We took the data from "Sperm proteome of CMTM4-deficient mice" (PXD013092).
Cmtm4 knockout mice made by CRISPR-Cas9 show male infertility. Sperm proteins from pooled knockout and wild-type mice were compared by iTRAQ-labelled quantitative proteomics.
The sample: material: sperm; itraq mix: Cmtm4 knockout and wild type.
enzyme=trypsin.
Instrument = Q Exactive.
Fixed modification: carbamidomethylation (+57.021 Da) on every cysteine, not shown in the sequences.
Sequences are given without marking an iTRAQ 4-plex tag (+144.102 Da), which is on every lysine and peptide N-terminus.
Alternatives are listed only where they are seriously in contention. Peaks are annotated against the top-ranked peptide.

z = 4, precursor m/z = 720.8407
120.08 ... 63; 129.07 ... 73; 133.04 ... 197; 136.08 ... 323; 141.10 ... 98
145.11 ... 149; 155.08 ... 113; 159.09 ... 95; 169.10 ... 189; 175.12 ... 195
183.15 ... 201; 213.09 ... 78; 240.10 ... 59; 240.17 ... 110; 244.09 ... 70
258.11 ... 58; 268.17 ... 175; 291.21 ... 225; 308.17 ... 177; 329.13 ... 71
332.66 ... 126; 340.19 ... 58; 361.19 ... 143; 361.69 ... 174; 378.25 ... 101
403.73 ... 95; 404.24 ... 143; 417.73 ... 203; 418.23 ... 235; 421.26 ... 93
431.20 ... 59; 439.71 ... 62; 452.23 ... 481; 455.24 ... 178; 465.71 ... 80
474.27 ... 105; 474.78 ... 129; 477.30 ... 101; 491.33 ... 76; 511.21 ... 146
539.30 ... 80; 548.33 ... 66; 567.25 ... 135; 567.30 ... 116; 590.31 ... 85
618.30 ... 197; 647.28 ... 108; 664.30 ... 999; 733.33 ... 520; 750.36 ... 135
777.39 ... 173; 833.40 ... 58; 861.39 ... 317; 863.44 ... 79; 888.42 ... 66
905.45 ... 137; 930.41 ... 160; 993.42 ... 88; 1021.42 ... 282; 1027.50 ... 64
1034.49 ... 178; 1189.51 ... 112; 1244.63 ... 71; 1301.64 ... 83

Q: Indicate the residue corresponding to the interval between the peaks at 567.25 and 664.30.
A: The match is proline (P): gap 97.05, residue mass 97.05.

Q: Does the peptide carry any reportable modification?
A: No, none.

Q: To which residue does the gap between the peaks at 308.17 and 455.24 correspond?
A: Observed difference: 147.07. Matching residue: phenylalanine (F). Residue mass: 147.07.

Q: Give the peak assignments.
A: 175.12 (y1 +R), 452.23 (y3 +YN), 567.25 (y4 +D), 664.30 (y5 +P), 332.66 (y5++), 777.39 (y6 +L), 905.45 (y7 +Q), 1034.49 (y8 +E), 1244.63 (y10 +PI), 1301.64 (y11 +G), 308.17 (b1 +Y), 455.24 (b2 +F), 618.30 (b3 +Y), 733.33 (b4 +D), 861.39 (b5 +Q), 1021.42 (b6 +C), 1189.51 (b8 +PA), 647.28 (y5-NH3), 888.42 (y7-NH3), 590.31 (a3), 833.40 (a5), 993.42 (a6), 129.07 (AG internal), 141.10 (PA-CO internal), 155.08 (GP internal), 169.10 (PA internal), 213.09 (PD internal), 240.10 (EQ-H2O internal), 244.09 (DQ internal), 258.11 (EQ internal), 268.17 (PAV internal), 329.13 (CPA internal), 340.19 (PIE internal), 120.08 (immonium F), 133.04 (immonium C(cam)), 136.08 (immonium Y), 145.11 (whole tag)

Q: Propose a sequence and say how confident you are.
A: YFYDQCPAVAGYGPIEQLPDYNR (very strong, 99%)

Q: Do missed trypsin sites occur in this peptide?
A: None.

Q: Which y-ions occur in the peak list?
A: y1, y3, y4, y5, y6, y7, y8, y10 and y11.